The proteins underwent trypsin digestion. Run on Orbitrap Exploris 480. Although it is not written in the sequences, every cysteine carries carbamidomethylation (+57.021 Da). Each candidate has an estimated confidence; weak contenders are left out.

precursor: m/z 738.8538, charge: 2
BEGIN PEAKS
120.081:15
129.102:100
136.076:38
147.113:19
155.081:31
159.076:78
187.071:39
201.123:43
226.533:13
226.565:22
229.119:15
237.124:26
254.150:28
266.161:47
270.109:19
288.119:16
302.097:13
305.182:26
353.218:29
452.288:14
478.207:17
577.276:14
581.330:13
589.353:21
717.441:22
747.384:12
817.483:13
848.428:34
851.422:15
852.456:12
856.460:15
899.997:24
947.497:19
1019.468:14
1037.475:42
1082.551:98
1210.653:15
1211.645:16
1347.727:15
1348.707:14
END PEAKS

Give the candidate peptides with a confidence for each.
1) DLDGEVTAVVCGNK | firm, 99%

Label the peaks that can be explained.
y1-H2O	129.102
y1	147.113
a2	201.123
b2	229.119
y4	478.207
y5	577.276
y7	747.384
y8	848.428
y9	947.497

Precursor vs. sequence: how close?
From the calculated m/z, 738.8536, an error of +0.3 ppm follows.

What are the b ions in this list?
b2.

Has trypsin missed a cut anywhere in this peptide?
None present.